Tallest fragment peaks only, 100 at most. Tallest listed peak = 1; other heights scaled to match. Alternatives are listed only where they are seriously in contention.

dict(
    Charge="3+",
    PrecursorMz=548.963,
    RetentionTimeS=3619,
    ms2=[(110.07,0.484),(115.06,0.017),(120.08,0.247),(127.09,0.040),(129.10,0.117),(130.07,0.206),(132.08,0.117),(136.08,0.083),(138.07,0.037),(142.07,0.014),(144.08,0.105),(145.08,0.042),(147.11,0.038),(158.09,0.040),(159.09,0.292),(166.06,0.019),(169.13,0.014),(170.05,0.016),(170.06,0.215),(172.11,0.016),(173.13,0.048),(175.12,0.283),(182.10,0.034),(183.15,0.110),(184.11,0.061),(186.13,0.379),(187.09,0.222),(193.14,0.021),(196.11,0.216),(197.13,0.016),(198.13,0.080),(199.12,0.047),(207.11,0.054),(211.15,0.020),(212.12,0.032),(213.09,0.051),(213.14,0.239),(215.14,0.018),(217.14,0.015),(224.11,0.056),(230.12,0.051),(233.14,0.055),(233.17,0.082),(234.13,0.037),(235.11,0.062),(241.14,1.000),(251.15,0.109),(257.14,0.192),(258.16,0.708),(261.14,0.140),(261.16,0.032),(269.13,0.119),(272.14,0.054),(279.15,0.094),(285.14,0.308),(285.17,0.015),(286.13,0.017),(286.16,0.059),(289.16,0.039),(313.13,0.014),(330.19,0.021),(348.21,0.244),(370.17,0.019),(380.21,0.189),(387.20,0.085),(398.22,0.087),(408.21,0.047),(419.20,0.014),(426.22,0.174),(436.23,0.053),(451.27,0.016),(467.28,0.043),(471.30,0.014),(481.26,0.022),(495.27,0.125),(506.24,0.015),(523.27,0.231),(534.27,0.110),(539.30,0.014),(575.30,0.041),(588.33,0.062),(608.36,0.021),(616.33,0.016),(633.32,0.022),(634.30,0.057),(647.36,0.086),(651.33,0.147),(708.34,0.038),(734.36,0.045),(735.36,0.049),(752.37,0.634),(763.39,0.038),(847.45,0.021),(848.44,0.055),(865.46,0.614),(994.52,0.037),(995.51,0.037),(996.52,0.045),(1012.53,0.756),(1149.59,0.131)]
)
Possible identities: {"WVPIHFITQSFNR": "high, 99%"}
Mods: none
Elemental formula: C79H113N21O18
Monoisotopic mass: 1643.8572 Da
Cleavages seen: 10 of 12
Taxon: Homo sapiens
Stretches of unproven order: W1-V2, P3-I4
What each peak is: imm(H) at 110.07, imm(F) at 120.08, y1-NH3+ at 158.09, imm(W) at 159.09, internal VP-CO at 169.13, y1+ at 175.12, internal PI-CO at 183.15, internal VP at 197.13, internal SF-CO at 207.11, internal PI at 211.15, internal IT at 215.14, internal TQ at 230.12, internal FI-CO at 233.17, internal SF at 235.11, internal IH at 251.15, internal HF-CO at 257.14, a2+ at 258.16, internal FI at 261.16, y2-NH3+ at 272.14, internal HF at 285.14, b2+ at 286.16, y2+ at 289.16, internal PIH at 348.21, internal IHF at 398.22, y3-NH3+ at 419.20, y3+ at 436.23, internal PIHF at 495.27, y4-NH3+ at 506.24, y4+ at 523.27, y9++ at 575.30, internal PIHFI at 608.36, y5-H2O+ at 633.32, y5-NH3+ at 634.30, y5+ at 651.33, y6-H2O+ at 734.36, y6+ at 752.37, y7-H2O+ at 847.45, y7+ at 865.46, y8-H2O+ at 994.52, y8-NH3+ at 995.51, y8-NH3+ iso1 at 996.52, y8+ at 1012.53, y9+ at 1149.59

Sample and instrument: This one is from Homo sapiens. The spectra were recorded with HCD fragmentation.